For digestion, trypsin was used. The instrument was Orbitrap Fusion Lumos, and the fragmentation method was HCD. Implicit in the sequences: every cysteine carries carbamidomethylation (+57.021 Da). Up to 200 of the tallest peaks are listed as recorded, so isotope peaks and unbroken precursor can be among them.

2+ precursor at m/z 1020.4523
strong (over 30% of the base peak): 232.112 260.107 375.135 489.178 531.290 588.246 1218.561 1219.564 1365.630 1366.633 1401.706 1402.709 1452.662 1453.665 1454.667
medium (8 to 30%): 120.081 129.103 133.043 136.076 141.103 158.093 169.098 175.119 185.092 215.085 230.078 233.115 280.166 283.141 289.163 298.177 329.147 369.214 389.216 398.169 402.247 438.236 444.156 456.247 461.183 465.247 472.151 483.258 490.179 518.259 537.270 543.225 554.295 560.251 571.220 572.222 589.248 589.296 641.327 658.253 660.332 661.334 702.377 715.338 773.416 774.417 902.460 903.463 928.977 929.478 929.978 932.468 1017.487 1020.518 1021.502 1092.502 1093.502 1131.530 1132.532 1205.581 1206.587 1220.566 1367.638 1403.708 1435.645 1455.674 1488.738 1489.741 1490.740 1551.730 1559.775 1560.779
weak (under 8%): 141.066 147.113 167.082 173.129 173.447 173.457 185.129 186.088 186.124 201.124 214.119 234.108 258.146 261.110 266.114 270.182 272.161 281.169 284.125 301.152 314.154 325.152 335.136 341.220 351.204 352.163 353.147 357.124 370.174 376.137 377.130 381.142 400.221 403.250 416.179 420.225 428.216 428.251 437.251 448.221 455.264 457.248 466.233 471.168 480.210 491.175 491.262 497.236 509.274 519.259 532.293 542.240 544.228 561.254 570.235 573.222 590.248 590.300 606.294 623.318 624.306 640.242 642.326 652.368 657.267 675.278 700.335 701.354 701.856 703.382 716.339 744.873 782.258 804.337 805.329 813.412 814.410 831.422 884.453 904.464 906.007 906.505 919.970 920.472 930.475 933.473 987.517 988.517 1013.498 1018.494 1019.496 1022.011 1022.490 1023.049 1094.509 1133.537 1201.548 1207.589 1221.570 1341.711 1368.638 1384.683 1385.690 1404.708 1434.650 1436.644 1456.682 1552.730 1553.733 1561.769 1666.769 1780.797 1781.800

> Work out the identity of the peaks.
* 175.12 = y1
* 289.16 = y2
* 402.25 = y3
* 531.29 = y4
* 660.33 = y5
* 773.42 = y6
* 902.46 = y7
* 1017.49 = y8
* 1131.53 = y9
* 1218.56 = y10
* 1365.63 = y11
* 1452.66 = y12
* 1551.73 = y13
* 1780.80 = y15
* 260.11 = b2
* 375.14 = b3
* 489.18 = b4
* 588.25 = b5
* 675.28 = b6
* 158.09 = y1-NH3
* 884.45 = y7-H2O
* 1434.65 = y12-H2O
* 1435.65 = y12-NH3
* 357.12 = b3-H2O
* 471.17 = b4-H2O
* 472.15 = b4-NH3
* 570.24 = b5-H2O
* 571.22 = b5-NH3
* 657.27 = b6-H2O
* 658.25 = b6-NH3
* 804.34 = b7-H2O
* 133.04 = a1
* 232.11 = a2
* 461.18 = a4
* 560.25 = a5
* 186.12 = NV-CO internal
* 214.12 = NV internal
* 230.08 = DN internal
* 283.14 = NVS-H2O internal
* 301.15 = NVS internal
* 329.15 = VDN internal
* 416.18 = DNVS internal
* 428.22 = VDNV internal
* 448.22 = NVSF internal
* 120.08 = imm(F)
* 233.12 = a2 isotope
* 261.11 = b2 isotope
* 376.14 = b3 isotope
* 403.25 = y3 isotope
* 490.18 = b4 isotope
* 532.29 = y4 isotope
* 561.25 = a5 isotope
* 572.22 = b5-NH3 isotope
* 573.22 = b5-NH3 2nd isotope
* 589.25 = b5 isotope
* 590.25 = b5 2nd isotope
* 661.33 = y5 isotope
* 774.42 = y6 isotope
* 903.46 = y7 isotope
* 904.46 = y7 2nd isotope
* 1018.49 = y8 isotope
* 1019.50 = y8 2nd isotope
* 1132.53 = y9 isotope
* 1133.54 = y9 2nd isotope
* 1219.56 = y10 isotope
* 1220.57 = y10 2nd isotope
* 1221.57 = y10 3rd isotope
* 1366.63 = y11 isotope
* 1367.64 = y11 2nd isotope
* 1368.64 = y11 3rd isotope
* 1436.64 = y12-NH3 isotope
* 1453.67 = y12 isotope
* 1454.67 = y12 2nd isotope
* 1455.67 = y12 3rd isotope
* 1552.73 = y13 isotope
* 1553.73 = y13 2nd isotope
* 1781.80 = y15 isotope

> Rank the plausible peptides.
CVDNVSFSNDELEEINR (99%)

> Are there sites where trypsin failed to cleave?
No site was missed.

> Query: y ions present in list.
y1, y2, y3, y4, y5, y6, y7, y8, y9, y10, y11, y12, y13 and y15.

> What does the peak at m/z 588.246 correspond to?
The peak at m/z 588.246 is the ion b5, which here means the first 5 residues (CVDNV), charge 1+.